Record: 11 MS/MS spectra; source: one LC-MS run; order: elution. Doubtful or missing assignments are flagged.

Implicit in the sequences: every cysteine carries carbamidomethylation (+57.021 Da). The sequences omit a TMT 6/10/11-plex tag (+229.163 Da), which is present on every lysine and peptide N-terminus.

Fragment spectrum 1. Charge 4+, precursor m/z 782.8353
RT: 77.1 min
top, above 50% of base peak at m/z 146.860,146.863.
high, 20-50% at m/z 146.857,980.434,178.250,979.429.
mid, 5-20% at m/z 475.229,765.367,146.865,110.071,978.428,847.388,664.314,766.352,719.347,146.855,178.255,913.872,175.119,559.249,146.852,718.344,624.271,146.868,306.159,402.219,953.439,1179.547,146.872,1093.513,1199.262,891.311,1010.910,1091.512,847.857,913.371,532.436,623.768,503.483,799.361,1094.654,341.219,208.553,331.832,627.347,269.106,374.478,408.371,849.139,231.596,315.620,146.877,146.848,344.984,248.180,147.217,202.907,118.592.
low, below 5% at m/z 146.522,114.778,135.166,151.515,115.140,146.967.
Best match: GDFN(deam)GQMHETTEDCPSIMEQFHMR at M+1 [90%]
Fragment matches: y1 at 175.119, y2 at 306.159, y5 at 718.344, y6 at 847.388, y7 at 978.428, y8 at 1091.512, b2 at 402.219, b4 at 664.314, b7 at 980.434, b8^2 at 559.249, b9^2 at 623.768, H immonium at 110.071, b9^2 isotope at 624.271, y5 isotope at 719.347, y7 isotope at 979.429

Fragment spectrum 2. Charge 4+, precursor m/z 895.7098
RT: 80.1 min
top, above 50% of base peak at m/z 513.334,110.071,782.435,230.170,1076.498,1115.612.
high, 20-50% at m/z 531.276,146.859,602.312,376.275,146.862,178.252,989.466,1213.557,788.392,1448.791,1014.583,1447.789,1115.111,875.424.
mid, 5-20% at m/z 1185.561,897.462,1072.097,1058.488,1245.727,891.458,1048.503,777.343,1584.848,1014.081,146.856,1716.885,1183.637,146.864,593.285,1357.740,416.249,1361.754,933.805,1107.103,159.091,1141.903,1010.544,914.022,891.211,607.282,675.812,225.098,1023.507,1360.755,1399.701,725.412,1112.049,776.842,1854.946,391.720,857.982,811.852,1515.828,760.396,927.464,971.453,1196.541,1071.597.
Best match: WDAWSNSHHSDSLLSLRPLHIDGPDHK at M+1 [90%]
Fragment matches: y1 at 376.275, y2 at 513.334, y4 at 725.412, y5 at 782.435, y5^2 at 391.720, y6 at 897.462, y7 at 1010.544, y10 at 1357.740, y14^2 at 914.022, y16^2 at 1014.081, y17^2 at 1071.597, y18^2 at 1115.111, y19^2 at 1183.637, b1 at 416.249, b2 at 531.276, b3 at 602.312, b4 at 788.392, b5 at 875.424, b6 at 989.466, b7 at 1076.498, b8 at 1213.557, b8^2 at 607.282, b9^2 at 675.812, b11^2 at 776.842, b6-H2O at 971.453, b7-H2O at 1058.488, a4 at 760.396, a7 at 1048.503, a8 at 1185.561, p-NH3^4 at 891.211, internal-SH at 225.098, H immonium at 110.071, W immonium at 159.091, tag ion at 230.170, b11^2 isotope at 777.343, p-NH3^4 isotope at 891.458, y16^2 isotope at 1014.583, y17^2 isotope at 1072.097, y18^2 isotope at 1115.612

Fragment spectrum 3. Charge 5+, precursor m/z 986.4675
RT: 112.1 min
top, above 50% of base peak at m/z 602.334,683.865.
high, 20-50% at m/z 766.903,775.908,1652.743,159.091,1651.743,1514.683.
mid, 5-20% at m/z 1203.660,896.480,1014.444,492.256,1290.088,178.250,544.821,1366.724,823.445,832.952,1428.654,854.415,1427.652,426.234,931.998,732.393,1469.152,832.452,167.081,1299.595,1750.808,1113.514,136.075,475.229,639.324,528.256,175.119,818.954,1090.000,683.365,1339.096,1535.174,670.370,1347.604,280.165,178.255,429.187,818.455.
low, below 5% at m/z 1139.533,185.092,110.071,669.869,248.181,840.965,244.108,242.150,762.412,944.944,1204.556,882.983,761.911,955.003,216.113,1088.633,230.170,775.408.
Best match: KGELSDDYPSLQAM(ox)GWDGN(-nh3)EVGSFHVHSGAWVCSQFPGYR [65%]; alternatively other [35%]
Fragment matches: y1 at 175.119, y4 at 492.256, y5 at 639.324, y7 at 854.415, y8 at 1014.444, y9 at 1113.514, y10 at 1299.595, y12 at 1427.652, y13 at 1514.683, y14 at 1651.743, y15 at 1750.808, y19^2 at 1090.000, y20^2 at 1139.533, b6 at 1088.633, b6^2 at 544.821, b7 at 1203.660, b7^2 at 602.334, b8 at 1366.724, b8^2 at 683.865, b9^2 at 732.393, b10^2 at 775.908, b11^2 at 832.452, b12^2 at 896.480, b13^2 at 931.998, y4-NH3 at 475.229, b10-H2O^2 at 766.903, b11-H2O^2 at 823.445, internal-PS-H2O at 167.081, internal-PS at 185.092, internal-GW-CO at 216.113, internal-LQ at 242.150, internal-GW at 244.108, internal-PSLQ at 426.234, internal-GSFH at 429.187, H immonium at 110.071, Y immonium at 136.075, W immonium at 159.091, tag ion at 230.170, b11^2 isotope at 832.952, y12 isotope at 1428.654, y14 isotope at 1652.743

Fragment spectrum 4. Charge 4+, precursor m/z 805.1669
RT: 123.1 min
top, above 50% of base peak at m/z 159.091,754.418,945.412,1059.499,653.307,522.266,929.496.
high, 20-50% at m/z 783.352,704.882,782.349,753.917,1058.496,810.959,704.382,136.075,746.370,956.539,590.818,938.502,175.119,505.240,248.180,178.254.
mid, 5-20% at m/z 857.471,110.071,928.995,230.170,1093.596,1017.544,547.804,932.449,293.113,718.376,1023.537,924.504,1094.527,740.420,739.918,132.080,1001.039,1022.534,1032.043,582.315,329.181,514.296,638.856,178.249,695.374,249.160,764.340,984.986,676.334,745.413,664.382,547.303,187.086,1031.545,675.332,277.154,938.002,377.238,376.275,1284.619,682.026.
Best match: FHLTEVHSLNVLE(-h2o)GSWVLYEMPSYR [55%]; alternatively FHLTEVHSLNVLEGS(-h2o)WVLYEMPSYR [30%]; alternatively other [15%]
Fragment matches (top candidate): y1 at 175.119, y4 at 522.266, y5 at 653.307, y6 at 782.349, y7 at 945.412, y8 at 1058.496, b1 at 377.238, b2 at 514.296, b5 at 857.471, b6 at 956.539, b7 at 1093.596, b7^2 at 547.303, b8^2 at 590.818, b10^2 at 704.382, b11^2 at 753.917, b15^2 at 938.002, y4-NH3 at 505.240, y6-H2O at 764.340, b10-H2O^2 at 695.374, b15-H2O^2 at 928.995, b15-NH3^2 at 929.496, b16-NH3^2 at 1022.534, internal-LY-CO at 249.160, internal-LY at 277.154, internal-YE at 293.113, H immonium at 110.071, Y immonium at 136.075, W immonium at 159.091, tag ion at 230.170, b10^2 isotope at 704.882

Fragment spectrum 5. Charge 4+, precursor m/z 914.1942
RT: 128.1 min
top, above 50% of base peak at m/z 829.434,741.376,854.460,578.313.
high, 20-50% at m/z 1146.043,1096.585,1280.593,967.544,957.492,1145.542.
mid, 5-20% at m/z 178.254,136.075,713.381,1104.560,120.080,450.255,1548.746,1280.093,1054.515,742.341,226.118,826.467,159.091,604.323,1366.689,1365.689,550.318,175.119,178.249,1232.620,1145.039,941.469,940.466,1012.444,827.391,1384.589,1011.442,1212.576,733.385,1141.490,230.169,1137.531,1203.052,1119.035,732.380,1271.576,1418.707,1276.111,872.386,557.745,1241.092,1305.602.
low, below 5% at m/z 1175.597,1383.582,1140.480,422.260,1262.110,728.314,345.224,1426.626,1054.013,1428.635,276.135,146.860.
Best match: GYQYLLEPGDFRHWN(deam)EWGAFQPQMQAVR [60%]; alternatively GYQYLLEPGDFR(cit)HWNEWGAFQPQMQAVR [35%]
Fragment matches (top candidate): y1 at 175.119, y3 at 345.224, y5 at 604.323, y6 at 732.380, y7 at 829.434, y8 at 957.492, y9 at 1104.560, y10 at 1175.597, y11 at 1232.620, y12 at 1418.707, y18^2 at 1145.039, b2 at 450.255, b3 at 578.313, b4 at 741.376, b5 at 854.460, b6 at 967.544, b7 at 1096.585, b10 at 1365.689, b15^2 at 1054.013, y8-NH3 at 940.466, b17-NH3^2 at 1203.052, a2 at 422.260, a3 at 550.318, a4 at 713.381, a5 at 826.467, internal-QP at 226.118, internal-FQ at 276.135, F immonium at 120.080, Y immonium at 136.075, W immonium at 159.091, tag ion at 230.169, y8-NH3 isotope at 941.469, y18^2 isotope at 1145.542, y18^2 2nd isotope at 1146.043, b10 isotope at 1366.689

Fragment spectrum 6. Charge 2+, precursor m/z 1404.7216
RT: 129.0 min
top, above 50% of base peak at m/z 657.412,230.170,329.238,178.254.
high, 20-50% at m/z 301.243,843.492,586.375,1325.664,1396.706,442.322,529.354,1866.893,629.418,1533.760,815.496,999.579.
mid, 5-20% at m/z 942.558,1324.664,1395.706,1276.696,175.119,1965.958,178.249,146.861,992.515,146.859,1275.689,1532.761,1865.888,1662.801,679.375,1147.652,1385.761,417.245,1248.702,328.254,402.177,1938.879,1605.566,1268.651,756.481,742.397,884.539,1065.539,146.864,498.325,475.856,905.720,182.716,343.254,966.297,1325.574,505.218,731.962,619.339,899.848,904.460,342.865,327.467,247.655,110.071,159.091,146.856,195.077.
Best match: VLSGAWVGFEHAGFQ(deam)GQQYVLER [70%]; alternatively VLSGAWVGFEHAGFQGQQYVLER at M+1 [20%]
Fragment matches (top candidate): y1 at 175.119, y3 at 417.245, y5 at 679.375, y8 at 992.515, y11 at 1325.664, y13 at 1533.760, y14 at 1662.801, y16 at 1866.893, y17 at 1965.958, b1 at 329.238, b2 at 442.322, b3 at 529.354, b4 at 586.375, b5 at 657.412, b6 at 843.492, b7 at 942.558, b8 at 999.579, b10 at 1275.689, b12^2 at 742.397, b18^2 at 1065.539, a1 at 301.243, a5 at 629.418, a6 at 815.496, p-H2O^2 at 1395.706, internal-SGAW at 402.177, H immonium at 110.071, W immonium at 159.091, tag ion at 230.170, b10 isotope at 1276.696

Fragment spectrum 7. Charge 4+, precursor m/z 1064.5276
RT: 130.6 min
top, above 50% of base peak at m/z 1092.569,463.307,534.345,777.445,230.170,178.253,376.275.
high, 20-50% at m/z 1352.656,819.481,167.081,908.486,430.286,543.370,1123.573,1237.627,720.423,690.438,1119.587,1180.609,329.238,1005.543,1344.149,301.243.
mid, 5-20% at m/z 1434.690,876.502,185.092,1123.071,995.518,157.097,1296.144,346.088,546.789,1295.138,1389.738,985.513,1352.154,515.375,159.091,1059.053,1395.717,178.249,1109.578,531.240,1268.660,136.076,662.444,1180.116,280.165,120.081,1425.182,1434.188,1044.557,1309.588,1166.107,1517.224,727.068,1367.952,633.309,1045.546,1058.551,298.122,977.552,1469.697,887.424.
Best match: VTLFEGENFQ(deam)GCKFELNDDYPSLPSMGWASK [85%]; alternatively VTLFEGENFQGCKFELN(deam)DDYPSLPSMGWASK [5%]
Fragment matches (top candidate): y1 at 376.275, y2 at 463.307, y3 at 534.345, y4 at 720.423, y5 at 777.445, y6 at 908.486, y7 at 995.518, y8 at 1092.569, y8^2 at 546.789, y11 at 1389.738, b1 at 329.238, b2 at 430.286, b3 at 543.370, b4 at 690.438, b5 at 819.481, b6 at 876.502, b7 at 1005.543, b8 at 1119.587, b13^2 at 985.513, b15^2 at 1123.573, b19^2 at 1352.154, b20-NH3^2 at 1425.182, b22-NH3^2 at 1517.224, a1 at 301.243, a3 at 515.375, a4 at 662.444, a7 at 977.552, internal-PS-CO at 157.097, internal-PS-H2O at 167.081, internal-PS at 185.092, F immonium at 120.081, Y immonium at 136.076, W immonium at 159.091, tag ion at 230.170

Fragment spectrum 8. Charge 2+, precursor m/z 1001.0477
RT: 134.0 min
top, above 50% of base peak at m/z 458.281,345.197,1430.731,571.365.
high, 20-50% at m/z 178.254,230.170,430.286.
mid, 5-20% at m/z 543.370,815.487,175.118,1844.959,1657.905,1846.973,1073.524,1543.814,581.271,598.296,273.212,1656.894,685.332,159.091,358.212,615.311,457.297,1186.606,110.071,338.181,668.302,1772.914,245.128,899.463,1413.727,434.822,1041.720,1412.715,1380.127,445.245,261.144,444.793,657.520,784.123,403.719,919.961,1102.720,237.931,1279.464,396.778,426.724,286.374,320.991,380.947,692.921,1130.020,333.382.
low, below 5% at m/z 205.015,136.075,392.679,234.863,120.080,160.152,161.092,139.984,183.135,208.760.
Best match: DLLPFLSSTISPYYR [99%]
Fragment matches: y1 at 175.118, y2 at 338.181, y4 at 598.296, y5 at 685.332, y7 at 899.463, y9 at 1073.524, y10 at 1186.606, y12 at 1430.731, y13 at 1543.814, y14 at 1656.894, b1 at 345.197, b2 at 458.281, b3 at 571.365, b5 at 815.487, y4-NH3 at 581.271, y5-NH3 at 668.302, y12-H2O at 1412.715, a2 at 430.286, a3 at 543.370, internal-PF at 245.128, internal-LPF at 358.212, internal-PFLS at 445.245, F immonium at 120.080, Y immonium at 136.075, tag ion at 230.170, y12-H2O isotope at 1413.727, y14 isotope at 1657.905

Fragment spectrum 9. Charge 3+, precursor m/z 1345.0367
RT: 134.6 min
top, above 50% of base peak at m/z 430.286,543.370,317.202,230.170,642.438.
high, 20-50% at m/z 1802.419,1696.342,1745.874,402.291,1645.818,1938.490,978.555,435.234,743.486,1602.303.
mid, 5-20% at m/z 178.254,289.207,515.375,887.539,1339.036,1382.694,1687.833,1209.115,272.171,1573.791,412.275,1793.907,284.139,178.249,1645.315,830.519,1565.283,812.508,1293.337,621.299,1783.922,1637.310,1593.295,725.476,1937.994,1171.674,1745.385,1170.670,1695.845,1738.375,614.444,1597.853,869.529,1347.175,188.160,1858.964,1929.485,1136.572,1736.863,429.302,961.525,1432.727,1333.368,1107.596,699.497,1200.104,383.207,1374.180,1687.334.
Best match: SIIVTSGPWVAFEQ(deam)SNFRGEMFVLEKGEYPR [35%]; alternatively SIIVTSGPWVAFEQSN(deam)FRGEMFVLEKGEYPR [35%]; alternatively SIIVTSGPWVAFEQSNFR(cit)GEMFVLEKGEYPR [20%]
Fragment matches (top candidate): y2 at 272.171, y3 at 435.234, y5 at 621.299, y6 at 978.555, y7 at 1107.596, y11 at 1597.853, y13 at 1783.922, y18^2 at 1209.115, y20^2 at 1347.175, y21^2 at 1382.694, y24^2 at 1573.791, y25^2 at 1602.303, y26^2 at 1645.818, y27^2 at 1696.342, y29^2 at 1802.419, y30^2 at 1858.964, b1 at 317.202, b2 at 430.286, b3 at 543.370, b4 at 642.438, b5 at 743.486, b6 at 830.519, b7 at 887.539, b9 at 1170.670, y6-NH3 at 961.525, y18-H2O^2 at 1200.104, y21-NH3^2 at 1374.180, y24-NH3^2 at 1565.283, y25-H2O^2 at 1593.295, y26-NH3^2 at 1637.310, y27-H2O^2 at 1687.334, y27-NH3^2 at 1687.833, y28-H2O^2 at 1736.863, y29-NH3^2 at 1793.907, b2-H2O at 412.275, b5-H2O at 725.476, b6-H2O at 812.508, b7-H2O at 869.529, a1 at 289.207, a2 at 402.291, a3 at 515.375, a4 at 614.444, p-H2O^3 at 1339.036, internal-PW at 284.139, internal-PWV at 383.207, tag ion at 230.170, b9 isotope at 1171.674

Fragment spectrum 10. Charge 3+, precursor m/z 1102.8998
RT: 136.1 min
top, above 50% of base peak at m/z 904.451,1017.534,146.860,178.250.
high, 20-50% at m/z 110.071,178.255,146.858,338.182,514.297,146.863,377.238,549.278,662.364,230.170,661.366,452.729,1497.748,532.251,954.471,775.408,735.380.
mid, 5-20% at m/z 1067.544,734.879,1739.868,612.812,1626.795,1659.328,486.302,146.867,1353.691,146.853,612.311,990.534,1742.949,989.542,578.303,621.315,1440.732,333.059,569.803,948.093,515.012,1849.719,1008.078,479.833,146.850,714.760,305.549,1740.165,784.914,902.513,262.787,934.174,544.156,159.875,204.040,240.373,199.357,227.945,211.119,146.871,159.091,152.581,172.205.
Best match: unknown

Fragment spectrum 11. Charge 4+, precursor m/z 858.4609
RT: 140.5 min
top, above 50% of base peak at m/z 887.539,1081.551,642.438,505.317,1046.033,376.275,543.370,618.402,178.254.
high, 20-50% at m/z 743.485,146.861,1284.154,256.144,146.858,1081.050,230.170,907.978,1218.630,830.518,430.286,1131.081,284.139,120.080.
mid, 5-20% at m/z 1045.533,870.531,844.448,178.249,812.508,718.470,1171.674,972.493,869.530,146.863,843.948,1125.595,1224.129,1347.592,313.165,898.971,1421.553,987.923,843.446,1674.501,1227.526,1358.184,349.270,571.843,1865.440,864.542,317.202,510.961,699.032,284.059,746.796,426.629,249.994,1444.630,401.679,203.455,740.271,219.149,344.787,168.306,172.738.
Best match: SIIVTSGPWVAFEQSN(deam)FRGEMFVLEK [50%]; alternatively SIIVTSGPWVAFEQ(deam)SNFRGEMFVLEK [35%]
Fragment matches (top candidate): y1 at 376.275, y2 at 505.317, y3 at 618.402, y5 at 864.542, y12^2 at 843.948, y13^2 at 907.978, y14^2 at 972.493, y15^2 at 1046.033, y16^2 at 1081.551, y17^2 at 1131.081, y18^2 at 1224.129, b1 at 317.202, b2 at 430.286, b3 at 543.370, b4 at 642.438, b5 at 743.485, b6 at 830.518, b7 at 887.539, b18^2 at 1125.595, b20^2 at 1218.630, b21^2 at 1284.154, y13-H2O^2 at 898.971, b6-H2O at 812.508, b7-H2O at 869.530, internal-PW-CO at 256.144, internal-PW at 284.139, F immonium at 120.080, tag ion at 230.170, y12^2 isotope at 844.448

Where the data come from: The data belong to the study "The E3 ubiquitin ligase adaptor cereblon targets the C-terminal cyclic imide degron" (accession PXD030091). The study's record names Homo sapiens and Bos taurus. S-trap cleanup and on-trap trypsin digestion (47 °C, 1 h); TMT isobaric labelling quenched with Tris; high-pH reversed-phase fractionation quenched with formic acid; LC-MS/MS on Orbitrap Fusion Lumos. Recorded for this sample: material: eye lens; extract: tryptic peptides, high-pH reversed-phase fraction; fraction: 4. The sample was digested using trypsin. MS2 spectra: HCD, acquired on Orbitrap Fusion Lumos.